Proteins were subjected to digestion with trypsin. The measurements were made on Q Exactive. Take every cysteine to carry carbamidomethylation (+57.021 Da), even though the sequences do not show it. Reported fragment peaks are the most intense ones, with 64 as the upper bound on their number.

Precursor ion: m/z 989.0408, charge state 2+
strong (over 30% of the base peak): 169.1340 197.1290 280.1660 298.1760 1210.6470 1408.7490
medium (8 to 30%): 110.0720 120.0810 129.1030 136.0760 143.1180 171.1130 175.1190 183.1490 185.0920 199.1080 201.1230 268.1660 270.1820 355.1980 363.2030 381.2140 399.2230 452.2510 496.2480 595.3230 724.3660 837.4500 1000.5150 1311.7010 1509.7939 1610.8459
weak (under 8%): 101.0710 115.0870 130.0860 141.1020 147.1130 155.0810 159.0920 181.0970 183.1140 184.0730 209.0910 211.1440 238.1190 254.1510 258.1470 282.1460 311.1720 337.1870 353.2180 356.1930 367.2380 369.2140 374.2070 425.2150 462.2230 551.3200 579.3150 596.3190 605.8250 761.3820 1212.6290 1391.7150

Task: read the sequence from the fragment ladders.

At charge 2+, a precursor m/z of 989.0408 gives a neutral mass of 1976.067 Da.

From the C-terminus, the y series, with water plus one proton (19.018) as its origin:
y1 175.1190: +156.1012 = R
y3 425.2150: +250.0960 = a gap that may be S + Y (this step gives no order)
y4 496.2480: +71.0330 = A
y5 595.3230: +99.0750 = V
y6 724.3660: +129.0430 = E
y7 837.4500: +113.0840 = L/I
y8 1000.5150: +163.0650 = Y
y10 1210.6470: +210.1320 = a gap that may be L/I + P (this step gives no order)
y11 1311.7010: +101.0540 = T
y12 1408.7490: +97.0480 = P
y13 1509.7939: +101.0449 = T
y14 1610.8459: +101.0520 = T
What is left from the last y ion to MH+: 366.23 = an unresolved gap

From a start of one proton (1.007), the b ions read from the N-terminal end:
b2 171.1130: +170.1057 = a gap that may be A + V, or G + L/I (this step gives no order)
b3 268.1660: +97.0530 = P
b4 367.2380: +99.0720 = V

From these steps alone: (170.1057 Da)PVTTPT(210.1320 Da)YLEVA(250.0960 Da)R. Leu and Ile weigh the same, so both are written L.

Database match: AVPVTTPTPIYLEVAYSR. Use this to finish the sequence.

The gap of 170.1057 is AV, calculated 170.106.
The gap of 210.1320 is PI, calculated 210.137.
The gap of 250.0960 is YS, calculated 250.095.
The peptide's calculated mass is 1976.062 Da.

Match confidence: 99%
Fragment assignments: y1 (175.1190), y3 (425.2150), y4 (496.2480), y5 (595.3230), y6 (724.3660), y7 (837.4500), y8 (1000.5150), y10 (1210.6470), y10++ (605.8250), y11 (1311.7010), y12 (1408.7490), y13 (1509.7939), y14 (1610.8459), b2 (171.1130), b3 (268.1660), b4 (367.2380), y12-NH3 (1391.7150), b6-H2O (551.3200), a2 (143.1180), int(PVT-H2O) (280.1660), int(PVT) (298.1760), int(PIY) (374.2070), int(PVTT) (399.2230), Imm-Y (136.0760)